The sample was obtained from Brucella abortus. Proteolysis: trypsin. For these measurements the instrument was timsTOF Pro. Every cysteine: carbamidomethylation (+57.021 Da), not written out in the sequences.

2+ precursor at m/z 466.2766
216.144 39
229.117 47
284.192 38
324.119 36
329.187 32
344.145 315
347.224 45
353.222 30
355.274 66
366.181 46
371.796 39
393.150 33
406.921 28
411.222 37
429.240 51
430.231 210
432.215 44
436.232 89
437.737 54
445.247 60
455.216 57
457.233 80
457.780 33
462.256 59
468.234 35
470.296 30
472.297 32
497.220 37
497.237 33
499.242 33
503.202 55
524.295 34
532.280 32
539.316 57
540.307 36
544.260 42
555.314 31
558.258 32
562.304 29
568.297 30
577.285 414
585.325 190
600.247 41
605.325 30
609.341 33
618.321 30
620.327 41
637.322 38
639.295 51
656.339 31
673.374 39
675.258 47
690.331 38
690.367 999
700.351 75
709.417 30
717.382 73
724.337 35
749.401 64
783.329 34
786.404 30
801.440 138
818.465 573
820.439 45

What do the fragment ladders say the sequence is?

With a charge of 2+, the precursor at m/z 466.2766 amounts to 930.539 Da as a neutral molecule.

y ladder (C-terminus first), start = water + proton (19.018):
y ion 347.224: +328.206 = an open gap
y ion 462.256: +115.032 = D
y ion 577.285: +115.029 = D
y ion 690.367: +113.082 = L/I
y ion 818.465: +128.098 = K
From the final y ion to the whole peptide (MH+): 113.08 = L/I

The b-ion series, read from the N-terminus, with a start of 1.007 (one proton):
b ion 355.274: +354.267 = an open gap
b ion 470.296: +115.022 = D
b ion 585.325: +115.029 = D
From the last b ion to the whole peptide (MH+, less water): 328.21 = an open gap

From these steps alone: LKLDD<gap 328.206>. L is written for L/I.

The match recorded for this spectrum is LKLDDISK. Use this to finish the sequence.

ISK weighs 328.211, for the gap of 328.206.
Total: 930.539 Da calculated, 930.539 Da from the precursor.

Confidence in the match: 0.99
Fragment ions: 229.12 int(LD) | 344.15 int(LDD) | 347.22 y3 | 355.27 b3 | 457.23 int(LDDI) | 462.26 y4 | 470.30 b4 | 568.30 b5-NH3 | 577.29 y5 | 585.33 b5 | 690.37 y6 | 801.44 y7-NH3 | 818.47 y7